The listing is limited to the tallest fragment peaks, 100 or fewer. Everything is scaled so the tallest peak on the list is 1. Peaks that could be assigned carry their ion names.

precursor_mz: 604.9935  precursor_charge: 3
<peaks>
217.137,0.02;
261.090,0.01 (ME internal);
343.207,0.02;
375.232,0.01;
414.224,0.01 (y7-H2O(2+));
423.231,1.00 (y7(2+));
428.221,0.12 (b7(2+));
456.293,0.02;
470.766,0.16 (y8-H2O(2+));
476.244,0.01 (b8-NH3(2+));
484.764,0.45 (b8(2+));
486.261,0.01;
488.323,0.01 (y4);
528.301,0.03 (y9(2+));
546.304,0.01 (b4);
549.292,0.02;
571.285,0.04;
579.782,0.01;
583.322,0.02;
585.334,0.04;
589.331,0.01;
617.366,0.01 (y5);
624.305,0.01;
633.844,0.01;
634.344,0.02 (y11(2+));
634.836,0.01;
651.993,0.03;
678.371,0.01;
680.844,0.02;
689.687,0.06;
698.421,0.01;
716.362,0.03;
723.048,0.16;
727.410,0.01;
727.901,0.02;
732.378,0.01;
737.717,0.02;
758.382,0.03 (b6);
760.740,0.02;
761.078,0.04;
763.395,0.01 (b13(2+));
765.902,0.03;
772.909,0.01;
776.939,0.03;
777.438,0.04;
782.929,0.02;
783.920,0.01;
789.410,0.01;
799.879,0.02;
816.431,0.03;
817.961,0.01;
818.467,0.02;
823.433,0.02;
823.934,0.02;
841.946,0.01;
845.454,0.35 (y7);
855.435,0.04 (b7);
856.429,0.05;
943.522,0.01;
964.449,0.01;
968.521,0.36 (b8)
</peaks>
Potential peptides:
  REFLPDPIPMETVLR (99%)
Modified residues: none
Calculated mass: 1811.9604 Da
Error: -0.9 ppm
Explained intensity: 71%
Bond coverage: 7 of 14
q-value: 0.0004
Neutral mass: 1811.959 Da
Residues the ladder does not order: R1-L4, P5-D6, P9-M10, T12-V13, L14-R15

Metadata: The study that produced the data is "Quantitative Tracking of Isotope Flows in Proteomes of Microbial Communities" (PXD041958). The study develops a proteomic stable isotope probing method that identifies and quantifies 15N incorporation into thousands of proteins from microbial community samples. It was validated with acid mine drainage biofilm standards of known 15N enrichment and then used to follow 15N flow from established into regrowing biofilms over time. These runs are repeat injections of one dynamic SIP sample at the first time point. Recorded for this sample: organism: acid mine drainage microbial community; material: biofilm; time: time point 0; setting: laboratory bioreactor, 40 °C, aerobic. The proteins underwent trypsin digestion. Note that the data were acquired on LTQ Orbitrap Velos with CID fragmentation.